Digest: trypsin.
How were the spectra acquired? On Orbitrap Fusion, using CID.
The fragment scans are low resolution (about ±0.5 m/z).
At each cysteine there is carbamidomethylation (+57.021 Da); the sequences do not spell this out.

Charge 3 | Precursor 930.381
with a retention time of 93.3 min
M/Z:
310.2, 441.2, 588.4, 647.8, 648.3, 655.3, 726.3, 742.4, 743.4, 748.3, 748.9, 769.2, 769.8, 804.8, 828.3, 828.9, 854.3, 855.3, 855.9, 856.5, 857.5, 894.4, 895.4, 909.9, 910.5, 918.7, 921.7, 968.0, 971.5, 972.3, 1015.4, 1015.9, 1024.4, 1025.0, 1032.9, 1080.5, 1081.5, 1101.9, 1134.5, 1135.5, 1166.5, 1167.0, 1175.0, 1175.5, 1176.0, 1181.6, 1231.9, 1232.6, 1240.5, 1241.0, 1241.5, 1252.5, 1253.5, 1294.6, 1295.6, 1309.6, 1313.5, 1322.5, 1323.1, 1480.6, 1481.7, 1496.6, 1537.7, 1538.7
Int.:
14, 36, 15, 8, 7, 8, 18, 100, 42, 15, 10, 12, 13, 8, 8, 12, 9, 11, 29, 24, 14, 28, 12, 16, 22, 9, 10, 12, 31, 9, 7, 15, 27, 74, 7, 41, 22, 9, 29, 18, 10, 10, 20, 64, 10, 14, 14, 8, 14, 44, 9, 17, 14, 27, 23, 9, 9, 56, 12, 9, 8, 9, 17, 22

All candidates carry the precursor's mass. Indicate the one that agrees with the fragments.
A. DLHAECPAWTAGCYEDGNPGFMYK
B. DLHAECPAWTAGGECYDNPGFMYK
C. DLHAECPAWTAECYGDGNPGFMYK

(B)

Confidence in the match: high
Ions assigned:
y_6: 742.4
b_23²⁺: 1322.5
y_6 M+1: 743.4
b_9: 1080.5
y_3: 441.2
y_8: 971.5
y_9: 1134.5
b_8: 894.4
b_18²⁺: 1024.4
y_10: 1294.6
y_7: 856.5
y_10 M+1: 1295.6
b_9 M+1: 1081.5
b_21²⁺: 1175.0
b_6: 726.3
y_9 M+1: 1135.5
y_13: 1537.7
b_11: 1252.5
b_16²⁺: 909.9
b_14²⁺: 748.3
y_4: 588.4
y_2: 310.2
b_11 M+1: 1253.5
y_7 M+1: 857.5
b_10: 1181.6
b_22²⁺: 1240.5
y_13²⁺: 769.8
b_8 M+1: 895.4
y_15²⁺: 855.3
y_12: 1480.6
b_12: 1309.6
y_8 M+1: 972.3
b_15²⁺: 828.3
y_14²⁺: 804.8
b_12²⁺: 655.3
y_12 M+1: 1481.7
y_10²⁺: 647.8
b_18-H2O²⁺: 1015.4